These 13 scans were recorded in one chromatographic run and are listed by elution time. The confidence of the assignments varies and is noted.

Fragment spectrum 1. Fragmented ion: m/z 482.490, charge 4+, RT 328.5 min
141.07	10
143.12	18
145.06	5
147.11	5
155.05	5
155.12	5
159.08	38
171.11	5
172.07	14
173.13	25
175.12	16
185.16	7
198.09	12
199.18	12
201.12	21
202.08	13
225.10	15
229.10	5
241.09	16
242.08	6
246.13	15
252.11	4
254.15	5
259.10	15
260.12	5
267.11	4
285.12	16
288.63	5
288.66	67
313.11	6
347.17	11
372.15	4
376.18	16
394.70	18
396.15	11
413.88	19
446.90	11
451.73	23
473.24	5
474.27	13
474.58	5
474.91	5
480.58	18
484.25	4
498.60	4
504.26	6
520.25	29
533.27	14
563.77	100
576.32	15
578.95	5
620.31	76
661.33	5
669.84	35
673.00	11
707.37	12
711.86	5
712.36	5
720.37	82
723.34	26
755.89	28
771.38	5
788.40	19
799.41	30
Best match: ASGNSATVISHNPDSGRTR
Confidence in the match: 0.99
Mods: none
Explained intensity: 80%
Protein match: Large ribosomal subunit protein uL2 (TRIADDRAFT_36990, B3RM23)
Residues the ladder does not order: A1-S2, G3-N4, P13-D14, S15-T18
Explained peaks: 175.12 [y1], 576.32 [y5], 288.66 [y5^2+], 788.40 [y7], 394.70 [y7^2+], 451.73 [y8^2+], 520.25 [y9^2+], 347.17 [y9^3+], 563.77 [y10^2+], 376.18 [y10^3+], 620.31 [y11^2+], 413.88 [y11^3+], 669.84 [y12^2+], 446.90 [y12^3+], 720.37 [y13^2+], 480.58 [y13^3+], 755.89 [y14^2+], 504.26 [y14^3+], 799.41 [y15^2+], 533.27 [y15^3+], 159.08 [b2], 771.38 [y7-NH3], 661.33 [y12-NH3^2+], 711.86 [y13-NH3^2+], 141.07 [b2-H2O], 198.09 [b3-H2O], 313.11 [b4-NH3], 145.06 [int. SG], 172.07 [int. GN], 173.13 [int. TV-CO], 201.12 [int. TV], 202.08 [int. NS], 225.10 [int. SH], 241.09 [int. SGN-H2O], 252.11 [int. HN], 259.10 [int. SGN], 260.12 [int. SAT], 712.36 [y13-NH3^2+ 13C]

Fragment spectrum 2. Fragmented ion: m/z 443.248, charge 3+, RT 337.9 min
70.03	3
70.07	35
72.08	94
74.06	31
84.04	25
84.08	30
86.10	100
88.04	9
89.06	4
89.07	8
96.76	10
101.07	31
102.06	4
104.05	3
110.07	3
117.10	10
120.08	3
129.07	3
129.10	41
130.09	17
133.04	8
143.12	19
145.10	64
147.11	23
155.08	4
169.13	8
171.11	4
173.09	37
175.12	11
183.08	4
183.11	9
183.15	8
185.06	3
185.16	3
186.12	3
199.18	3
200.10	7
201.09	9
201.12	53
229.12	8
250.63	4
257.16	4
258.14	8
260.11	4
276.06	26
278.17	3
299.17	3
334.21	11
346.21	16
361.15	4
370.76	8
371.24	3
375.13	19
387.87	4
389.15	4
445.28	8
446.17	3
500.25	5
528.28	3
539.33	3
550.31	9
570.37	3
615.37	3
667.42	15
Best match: DLDRIAAQVAQK
Confidence in the match: 0.90
Mods: none
Explained intensity: 59%
Protein match: 40S ribosomal protein S19 (TRIADDRAFT_38108, B3S4T5)
Residues the ladder does not order: D1-L2, D3-R4, I5-Q8, A10-Q11
Explained peaks: 147.11 [y1], 74.06 [y1^2+], 346.21 [y3], 445.28 [y4], 550.31 [y10^2+], 229.12 [b2], 500.25 [b4], 250.63 [b4^2+], 129.10 [y1-H2O], 130.09 [y1-NH3], 257.16 [y2-H2O], 258.14 [y2-NH3], 88.04 [a1], 201.12 [a2], 143.12 [int. VA-CO], 171.11 [int. VA], 200.10 [int. AQ], 299.17 [int. AQV], 72.08 [Imm-V], 84.04 [Imm-Q-NH3], 84.08 [Imm-K-NH3], 86.10 [Imm-L/I], 101.07 [Imm-Q]

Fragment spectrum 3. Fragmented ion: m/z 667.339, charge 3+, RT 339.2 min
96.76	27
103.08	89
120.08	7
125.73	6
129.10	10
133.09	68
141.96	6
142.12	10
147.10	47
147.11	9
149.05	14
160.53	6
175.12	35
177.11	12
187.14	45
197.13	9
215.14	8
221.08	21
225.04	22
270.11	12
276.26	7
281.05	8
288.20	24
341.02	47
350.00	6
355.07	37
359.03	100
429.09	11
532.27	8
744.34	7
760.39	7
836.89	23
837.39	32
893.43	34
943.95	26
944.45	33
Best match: ITITNDQNRLSPDEIDR
Confidence in the match: 0.90
Mods: none
Explained intensity: 30%
Protein match: Endoplasmic reticulum chaperone BIP (TRIADDRAFT_63625, B3RNC0)
Residues the ladder does not order: T4-R9, L10-S11, P12-D13, E14-D16
Explained peaks: 175.12 [y1], 532.27 [y4], 744.34 [y6], 944.45 [y8], 836.89 [y14^2+], 893.43 [y15^2+], 943.95 [y16^2+], 215.14 [b2], 197.13 [b2-H2O], 187.14 [a2], 837.39 [y14^2+ 13C]

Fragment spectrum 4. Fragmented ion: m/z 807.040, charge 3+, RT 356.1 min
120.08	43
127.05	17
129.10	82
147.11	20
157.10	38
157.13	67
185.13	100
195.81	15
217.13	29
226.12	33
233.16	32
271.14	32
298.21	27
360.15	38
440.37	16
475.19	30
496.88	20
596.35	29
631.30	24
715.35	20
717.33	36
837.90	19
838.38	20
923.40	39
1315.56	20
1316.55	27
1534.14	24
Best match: VGNPFDDIDQGPQIDEEQM[Oxidation]KK
Confidence in the match: 0.90
Mods: oxidation on M19
Explained intensity: 37%
Protein match: Aldehyde dehydrogenase domain-containing protein (TRIADDRAFT_37388, B3RSM9)
Residues the ladder does not order: V1-G2, P4-D7, I8-G11, P12-I14, D15-K20
Explained peaks: 147.11 [y1], 923.40 [y7], 631.30 [y10^2+], 837.90 [y14^2+], 157.10 [b2], 271.14 [b3], 129.10 [a2], 360.15 [int. PFD], 120.08 [Imm-F]

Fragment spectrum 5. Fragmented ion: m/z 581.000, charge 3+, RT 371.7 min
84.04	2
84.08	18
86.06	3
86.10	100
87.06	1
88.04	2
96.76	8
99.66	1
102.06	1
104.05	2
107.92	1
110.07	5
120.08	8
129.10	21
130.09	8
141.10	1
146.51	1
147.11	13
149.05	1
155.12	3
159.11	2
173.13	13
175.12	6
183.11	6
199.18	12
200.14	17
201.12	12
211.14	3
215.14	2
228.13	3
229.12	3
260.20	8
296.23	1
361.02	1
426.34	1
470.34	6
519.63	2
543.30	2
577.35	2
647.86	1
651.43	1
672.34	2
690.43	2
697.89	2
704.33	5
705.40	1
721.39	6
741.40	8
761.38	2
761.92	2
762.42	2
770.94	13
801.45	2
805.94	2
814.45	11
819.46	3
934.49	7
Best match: LSVEDREKEGKPLLK
Confidence in the match: 0.90
Mods: none
Explained intensity: 70%
Protein match: Tr-type G domain-containing protein (TRIADDRAFT_37398, B3RSP1)
Residues the ladder does not order: E4-K11, P12-L13
Explained peaks: 147.11 [y1], 260.20 [y2], 470.34 [y4], 721.39 [y12^2+], 770.94 [y13^2+], 814.45 [y14^2+], 543.30 [y14^3+], 201.12 [b2], 741.40 [b13^2+], 129.10 [y1-H2O], 130.09 [y1-NH3], 761.92 [y13-H2O^2+], 762.42 [y13-NH3^2+], 805.94 [y14-NH3^2+], 183.11 [b2-H2O], 173.13 [a2], 211.14 [int. PL], 229.12 [int. VE], 84.04 [Imm-E-H2O], 84.08 [Imm-K-NH3], 86.10 [Imm-L/I], 88.04 [Imm-D], 102.06 [Imm-E]

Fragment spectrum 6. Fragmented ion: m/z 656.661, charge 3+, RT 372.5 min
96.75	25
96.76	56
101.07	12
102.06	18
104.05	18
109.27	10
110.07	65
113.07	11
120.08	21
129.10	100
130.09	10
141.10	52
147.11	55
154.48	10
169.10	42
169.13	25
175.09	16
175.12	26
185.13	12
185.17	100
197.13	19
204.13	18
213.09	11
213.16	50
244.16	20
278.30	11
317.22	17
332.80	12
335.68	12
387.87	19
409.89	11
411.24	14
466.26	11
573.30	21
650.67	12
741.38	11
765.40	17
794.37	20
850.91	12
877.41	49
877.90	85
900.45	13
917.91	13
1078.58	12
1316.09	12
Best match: APVIFSHSSAEATC[Carbamidomethyl]VHVR
Confidence in the match: 0.90
Mods: carbamidomethylation on C14
Explained intensity: 25%
Protein match: Dipeptidase (TRIADDRAFT_63860, B3RVF6)
Residues the ladder does not order: A1-P2, F5-T13, C14-V15, H16-V17
Explained peaks: 175.12 [y1], 411.24 [y3], 335.68 [y5^2+], 794.37 [y14^2+], 850.91 [y15^2+], 900.45 [y16^2+], 169.10 [b2], 141.10 [a2], 102.06 [Imm-E], 110.07 [Imm-H], 120.08 [Imm-F]

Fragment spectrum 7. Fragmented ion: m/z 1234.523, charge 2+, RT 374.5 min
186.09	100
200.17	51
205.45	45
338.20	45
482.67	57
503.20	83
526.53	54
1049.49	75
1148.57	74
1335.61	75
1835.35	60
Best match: NADMAEDMQQDAVEC[Carbamidomethyl]ATQALEK
Confidence in the match: 0.60
Explained peaks: 1049.49 [y9], 1148.57 [y10], 186.09 [b2], 503.20 [b5]

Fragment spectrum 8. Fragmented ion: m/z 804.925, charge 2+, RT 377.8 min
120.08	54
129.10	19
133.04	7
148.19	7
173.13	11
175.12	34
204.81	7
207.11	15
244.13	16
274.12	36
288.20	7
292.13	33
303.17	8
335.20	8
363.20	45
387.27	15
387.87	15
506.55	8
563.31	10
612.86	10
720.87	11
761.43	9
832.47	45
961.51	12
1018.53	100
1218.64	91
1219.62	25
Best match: FSGVSLGEAC[Carbamidomethyl]TIVLR
Confidence in the match: 0.99
Mods: carbamidomethylation on C10
Explained intensity: 71%
Protein match: T-complex protein 1 subunit beta (TRIADDRAFT_61824, B3SC24)
Residues the ladder does not order: F1-G3, S5-L6, C10-I12
Explained peaks: 175.12 [y1], 288.20 [y2], 387.27 [y3], 761.43 [y6], 832.47 [y7], 961.51 [y8], 1018.53 [y9], 1218.64 [y11], 292.13 [b3], 274.12 [b3-H2O], 207.11 [a2], 244.13 [int. SGV], 120.08 [Imm-F]

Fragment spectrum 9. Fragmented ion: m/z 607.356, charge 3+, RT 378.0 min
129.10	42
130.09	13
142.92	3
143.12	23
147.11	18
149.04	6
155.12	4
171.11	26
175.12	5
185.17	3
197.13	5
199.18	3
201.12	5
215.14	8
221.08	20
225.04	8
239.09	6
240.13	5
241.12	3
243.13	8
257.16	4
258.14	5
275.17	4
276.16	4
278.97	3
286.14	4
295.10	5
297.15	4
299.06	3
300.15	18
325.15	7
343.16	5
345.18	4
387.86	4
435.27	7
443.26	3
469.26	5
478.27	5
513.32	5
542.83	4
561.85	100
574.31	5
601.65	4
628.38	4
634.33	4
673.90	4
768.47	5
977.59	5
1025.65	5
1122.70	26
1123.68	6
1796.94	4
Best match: GDLGIEIPPEKVIIAQK
Confidence in the match: 0.90
Mods: none
Explained intensity: 66%
Protein match: Pyruvate kinase (TRIADDRAFT_35480, B3RNS0)
Residues the ladder does not order: G1-L3, I5-I7, P9-A15
Explained peaks: 147.11 [y1], 275.17 [y2], 513.32 [y9^2+], 1122.70 [y10], 561.85 [y10^2+], 286.14 [b3], 343.16 [b4], 129.10 [y1-H2O], 130.09 [y1-NH3], 257.16 [y2-H2O], 673.90 [y12-H2O^2+], 325.15 [b4-H2O], 258.14 [a3], 143.12 [int. LG-CO], 171.11 [int. LG], 215.14 [int. IE-CO], 243.13 [int. IE], 300.15 [int. GIE]

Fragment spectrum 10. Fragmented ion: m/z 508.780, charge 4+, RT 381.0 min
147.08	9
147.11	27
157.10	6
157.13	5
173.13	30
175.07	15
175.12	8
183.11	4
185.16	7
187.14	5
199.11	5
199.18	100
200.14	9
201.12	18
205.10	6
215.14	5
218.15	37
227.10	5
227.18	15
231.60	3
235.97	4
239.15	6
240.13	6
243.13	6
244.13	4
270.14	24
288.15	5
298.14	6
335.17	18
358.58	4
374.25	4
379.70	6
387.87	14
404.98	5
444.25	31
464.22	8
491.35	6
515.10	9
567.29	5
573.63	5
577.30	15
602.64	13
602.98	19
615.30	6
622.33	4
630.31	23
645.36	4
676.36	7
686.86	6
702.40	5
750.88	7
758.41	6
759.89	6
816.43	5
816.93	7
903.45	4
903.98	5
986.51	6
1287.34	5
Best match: IISSIEQKFLDKGEPEAK
Confidence in the match: 0.99
Mods: none
Explained intensity: 67%
Protein match: 14-3-3 domain-containing protein (TRIADDRAFT_63361, B3S468)
Residues the ladder does not order: E6-F9, L10-D11, G13-E14, P15-E16
Explained peaks: 147.11 [y1], 218.15 [y2], 444.25 [y4], 630.31 [y6], 758.41 [y7], 379.70 [y7^2+], 986.51 [y9], 759.89 [y13^2+], 816.43 [y14^2+], 573.63 [y15^3+], 602.64 [y16^3+], 227.18 [b2], 200.14 [y2-H2O], 201.12 [y2-NH3], 622.33 [y11-H2O^2+], 686.86 [y12-NH3^2+], 750.88 [y13-H2O^2+], 199.18 [a2], 147.08 [int. SS-CO], 175.07 [int. SS], 199.11 [int. EP-CO], 215.14 [int. IE-CO], 227.10 [int. EP], 243.13 [int. IE], 244.13 [int. DK], 270.14 [int. ISS-H2O], 288.15 [int. ISS], 298.14 [int. PEA], 602.98 [y16^3+ 13C], 816.93 [y14^2+ 13C]
Probably mixed in: TMKDELEVIEGMK/3 at m/z 508.25, with 335.17 [y3], 464.22 [y4], 577.30 [y5], 676.36 [y6]

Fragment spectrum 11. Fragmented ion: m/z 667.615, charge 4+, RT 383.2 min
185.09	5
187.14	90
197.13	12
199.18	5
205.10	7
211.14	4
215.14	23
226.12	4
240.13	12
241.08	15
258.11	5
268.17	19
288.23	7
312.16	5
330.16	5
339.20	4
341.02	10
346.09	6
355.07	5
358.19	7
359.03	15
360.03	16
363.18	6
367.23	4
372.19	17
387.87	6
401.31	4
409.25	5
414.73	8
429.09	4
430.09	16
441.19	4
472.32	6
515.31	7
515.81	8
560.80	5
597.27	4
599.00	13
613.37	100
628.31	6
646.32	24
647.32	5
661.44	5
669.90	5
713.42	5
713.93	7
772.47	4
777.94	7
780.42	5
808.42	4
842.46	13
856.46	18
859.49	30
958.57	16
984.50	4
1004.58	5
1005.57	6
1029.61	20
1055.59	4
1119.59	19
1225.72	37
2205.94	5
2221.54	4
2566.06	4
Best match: GFEKPSPIQEESIPVAVSGKDIIAR
Confidence in the match: 0.99
Mods: none
Explained intensity: 53%
Protein match: RNA helicase (TRIADDRAFT_51339, B3RIJ4)
Residues the ladder does not order: G1-F2, E3-S6, P14-V15, G19-D21, I22-R25
Explained peaks: 472.32 [y4], 772.47 [y7], 859.49 [y8], 958.57 [y9], 1029.61 [y10], 515.31 [y10^2+], 1225.72 [y12], 613.37 [y12^2+], 409.25 [y12^3+], 669.90 [y13^2+], 713.42 [y14^2+], 777.94 [y15^2+], 842.46 [y16^2+], 205.10 [b2], 646.32 [b6], 372.19 [b7^2+], 856.46 [b8], 984.50 [b9], 628.31 [b6-H2O], 363.18 [b7-H2O^2+], 185.09 [int. PS], 197.13 [int. PV], 211.14 [int. PI], 258.11 [int. QE], 268.17 [int. PVA], 312.16 [int. ESI-H2O], 330.16 [int. ESI], 339.20 [int. PIQ], 367.23 [int. PVAV], 515.81 [y10^2+ 13C]

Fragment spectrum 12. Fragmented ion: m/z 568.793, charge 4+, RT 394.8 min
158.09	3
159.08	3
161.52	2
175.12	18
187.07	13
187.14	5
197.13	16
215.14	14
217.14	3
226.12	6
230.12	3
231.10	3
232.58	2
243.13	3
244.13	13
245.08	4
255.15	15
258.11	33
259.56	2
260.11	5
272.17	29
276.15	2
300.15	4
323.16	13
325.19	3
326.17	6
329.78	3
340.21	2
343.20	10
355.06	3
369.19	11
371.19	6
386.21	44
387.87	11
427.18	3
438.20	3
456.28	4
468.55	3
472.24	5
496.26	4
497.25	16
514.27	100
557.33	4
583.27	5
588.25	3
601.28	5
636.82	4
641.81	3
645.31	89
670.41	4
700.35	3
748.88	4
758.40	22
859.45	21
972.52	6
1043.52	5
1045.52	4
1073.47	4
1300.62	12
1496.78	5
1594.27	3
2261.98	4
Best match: AGELTEDEIDKVITIMQNPR
Confidence in the match: 0.99
Mods: none
Explained intensity: 86%
Protein match: Small ribosomal subunit protein uS13 (TRIADDRAFT_35456, B3RN79)
Residues the ladder does not order: A1-E3, D7-D10, K11-V12
Explained peaks: 175.12 [y1], 272.17 [y2], 386.21 [y3], 514.27 [y4], 645.31 [y5], 323.16 [y5^2+], 758.40 [y6], 859.45 [y7], 972.52 [y8], 258.11 [b3], 371.19 [b4], 472.24 [b5], 601.28 [b6], 1073.47 [b10], 1300.62 [b12], 158.09 [y1-NH3], 255.15 [y2-NH3], 369.19 [y3-NH3], 496.26 [y4-H2O], 497.25 [y4-NH3], 583.27 [b6-H2O], 641.81 [b12-H2O^2+], 748.88 [b14-H2O^2+], 230.12 [a3], 343.20 [a4], 159.08 [int. GE-CO], 187.07 [int. GE], 187.14 [int. LT-CO], 197.13 [int. LT-H2O], 215.14 [int. LT], 231.10 [int. TE], 243.13 [int. EL], 244.13 [int. DK], 245.08 [int. ED], 260.11 [int. MQ], 300.15 [int. GEL], 456.28 [int. IDKV]

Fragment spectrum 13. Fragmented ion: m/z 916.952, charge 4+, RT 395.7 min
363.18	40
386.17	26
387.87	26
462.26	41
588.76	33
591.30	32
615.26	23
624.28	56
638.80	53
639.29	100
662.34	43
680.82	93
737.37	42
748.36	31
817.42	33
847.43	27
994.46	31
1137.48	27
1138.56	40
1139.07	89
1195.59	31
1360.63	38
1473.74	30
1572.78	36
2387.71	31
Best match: M[Oxidation]LSEDELRDAALLVFANKQDLPNAM[Oxidation]NAAEVTDK
Confidence in the match: 0.90
Mods: oxidation on M1 and oxidation on M25
Explained intensity: 60%
Protein match: ADP-ribosylation factor (TRIADDRAFT_63238, B3RQZ1)
Residues the ladder does not order: M1-A10, F15-D20, P22-A24, N26-A27, T31-K33
Explained peaks: 363.18 [y3], 462.26 [y4], 591.30 [y5], 662.34 [y6], 847.43 [y8], 994.46 [y9], 638.80 [y12^2+], 588.76 [b10^2+], 624.28 [b11^2+], 1360.63 [b12], 680.82 [b12^2+], 1473.74 [b13], 737.37 [b13^2+], 1572.78 [b14], 1138.56 [b20^2+]

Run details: This one is from Trichoplax sp. H2. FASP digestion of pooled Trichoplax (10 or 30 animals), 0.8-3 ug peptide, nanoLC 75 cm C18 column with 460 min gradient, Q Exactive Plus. Conditions of this sample: material: whole animals. Cleavage enzyme: trypsin. Tandem mass spectra were obtained by HCD.